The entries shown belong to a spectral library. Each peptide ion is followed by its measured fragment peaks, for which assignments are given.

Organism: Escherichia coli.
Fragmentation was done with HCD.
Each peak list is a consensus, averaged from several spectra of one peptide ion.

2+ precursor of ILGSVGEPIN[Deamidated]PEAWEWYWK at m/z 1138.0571
111.783	110	?
129.103	175	y1-H2O
136.077	155	imm Y
147.113	210	y1
149.390	100	?
159.092	149	imm W
183.150	178	?
199.180	300	a2
201.086	112	internal-EA
226.118	195	?
227.176	267	b2
261.152	94	?
283.139	205	?
284.197	143	b3
298.138	119	internal-PEA
300.155	178	?
303.423	619	?
315.176	129	?
325.188	253	?
333.190	228	y2
339.204	359	?
353.219	280	b4-H2O
357.216	135	internal-LGSV
371.228	190	b4
412.185	148	?
430.199	134	?
496.255	170	y3
497.262	209	?
525.268	243	?
536.303	133	?
543.277	183	?
560.256	113	?
597.309	106	?
628.367	146	a7
638.355	150	b7-H2O
654.326	143	?
656.361	292	b7
682.336	280	y4
683.329	196	y4 13C
810.387	164	y12(2+)
811.385	273	y5
912.434	125	?
947.481	122	?
963.408	144	?
981.511	129	b10
997.435	181	y6
998.465	160	?
1010.978	226	?
1012.498	117	?
1069.499	155	?
1129.051	154	parent-H2O(2+)
1129.579	129	?
1215.046	132	?
1294.579	360	y9
1295.593	807	?
1408.627	191	?
1409.615	349	y10
1410.648	176	?
1618.740	206	?
1619.775	999	y12
1621.792	191	?
1805.831	182	y14
2323.874	139	?
Confidence in the match: very high

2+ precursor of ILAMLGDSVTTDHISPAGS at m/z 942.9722
120.081	44	?
129.102	46	?
157.133	114	internal-LA-CO
169.097	93	internal-PA
175.090	47	internal-AM-CO
185.129	398	internal-LA
199.181	336	a2
203.085	92	internal-AM
217.137	54	internal-ML-CO
226.119	43	internal-PAG
227.175	466	b2
245.132	49	internal-ML
253.191	102	?
261.156	65	?
271.147	58	?
272.125	78	?
286.139	52	internal-LGD
294.181	44	?
298.212	999	b3
302.521	63	?
331.162	193	y4
353.254	70	?
357.214	50	?
358.215	55	?
383.303	50	?
385.205	60	?
401.258	108	a4
407.266	70	?
411.297	65	?
418.200	67	?
429.253	204	b4
520.350	58	?
536.268	164	?
568.270	47	?
649.356	88	?
655.303	55	?
668.337	89	y7
762.440	74	?
813.330	55	?
884.405	45	y9
927.428	42	?
958.560	45	?
959.559	47	?
967.415	73	?
985.460	113	y10
986.449	46	y10 13C
995.449	43	?
1013.453	90	?
1055.612	357	?
1056.613	419	?
1153.506	55	?
1156.652	47	?
1157.662	73	?
1171.556	79	y12
1210.526	71	?
1244.600	52	?
1271.700	59	?
1286.585	43	y13
1343.608	238	y14
1386.723	54	?
1455.757	53	?
1456.704	141	y15
1472.757	48	?
1473.767	196	?
Confidence in the match: very high

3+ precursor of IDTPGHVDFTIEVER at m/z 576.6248
113.955	128	?
120.081	797	imm F
127.087	162	?
175.119	260	y1
183.114	154	?
191.117	159	?
201.124	250	a2
304.424	999	?
315.661	125	?
532.273	280	y4
592.601	145	?
622.822	236	y10(2+)
632.309	185	?
645.358	202	y5
699.858	671	y12(2+)
746.403	160	y6
750.381	257	y13(2+)
799.384	165	y14-NH3(2+)
807.885	183	y14(2+)
893.468	191	y7
934.421	200	?
1007.130	162	?
1008.505	443	y8
1107.571	295	y9
Confidence in the match: very high

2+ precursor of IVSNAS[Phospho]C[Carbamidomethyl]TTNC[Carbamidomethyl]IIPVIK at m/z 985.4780
136.062	238	?
136.076	19	?
147.113	100	y1
169.133	48	internal-PV-CO
175.118	36	?
185.165	143	a2
197.128	159	internal-PV
202.082	63	internal-SN
213.160	99	b2
242.186	21	y2-H2O
255.108	16	internal-SNA-H2O
260.196	223	y2
261.126	21	?
273.119	47	internal-SNA
282.181	14	b3-H2O
300.191	15	b3
303.218	73	?
330.059	28	?
342.140	15	?
359.264	32	y3
372.187	32	internal-VSNA
396.224	13	b4-H2O
428.036	64	?
456.317	999	y4
485.271	36	b5
508.002	176	?
554.292	13	b6-H3PO4
569.402	105	y5
682.485	18	y6
732.351	25	?
830.414	13	y15-H3PO4(2+)
842.516	43	y7
956.560	48	y8
1057.605	62	y9
1091.420	16	?
1158.653	51	y10
1187.488	26	?
1204.504	23	?
1318.681	24	y11
1387.705	41	y12-H3PO4
1458.740	42	y13-H3PO4
1485.674	20	y12
1659.814	26	y15-H3PO4
Confidence in the match: very high